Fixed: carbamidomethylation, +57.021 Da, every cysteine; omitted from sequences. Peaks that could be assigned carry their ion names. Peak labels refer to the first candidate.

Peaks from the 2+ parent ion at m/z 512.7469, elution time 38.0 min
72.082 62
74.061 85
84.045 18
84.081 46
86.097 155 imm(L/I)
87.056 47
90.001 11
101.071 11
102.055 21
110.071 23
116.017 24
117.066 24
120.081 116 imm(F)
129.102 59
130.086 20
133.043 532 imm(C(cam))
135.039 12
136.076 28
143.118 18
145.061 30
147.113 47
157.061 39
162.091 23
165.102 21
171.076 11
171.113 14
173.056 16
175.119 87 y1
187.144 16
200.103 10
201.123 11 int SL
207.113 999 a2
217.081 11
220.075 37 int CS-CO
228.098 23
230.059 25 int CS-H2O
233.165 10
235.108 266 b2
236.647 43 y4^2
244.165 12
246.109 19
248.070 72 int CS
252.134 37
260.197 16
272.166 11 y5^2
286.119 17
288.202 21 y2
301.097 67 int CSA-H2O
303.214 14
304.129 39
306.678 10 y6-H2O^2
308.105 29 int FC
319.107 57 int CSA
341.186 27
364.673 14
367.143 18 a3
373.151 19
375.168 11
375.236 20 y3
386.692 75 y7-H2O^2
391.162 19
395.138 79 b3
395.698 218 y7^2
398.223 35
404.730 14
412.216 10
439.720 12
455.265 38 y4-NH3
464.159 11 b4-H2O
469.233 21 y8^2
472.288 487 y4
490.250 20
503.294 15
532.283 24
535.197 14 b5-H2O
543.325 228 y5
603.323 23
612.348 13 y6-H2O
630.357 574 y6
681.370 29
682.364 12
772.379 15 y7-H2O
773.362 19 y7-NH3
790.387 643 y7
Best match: SFCSAPSLR (confident)
PTMs: only the fixed ones | Elemental formula: C43H69N13O14S | Theoretical neutral mass: 1023.4808 Da | Bond coverage: 8 of 8 | From protein: Zinc finger protein 687 (ZNF687, Q8N1G0) | Location: 1001-1009 | Taxon: Homo sapiens

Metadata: The material is from Homo sapiens. Digested with trypsin. Ions fragmented via HCD.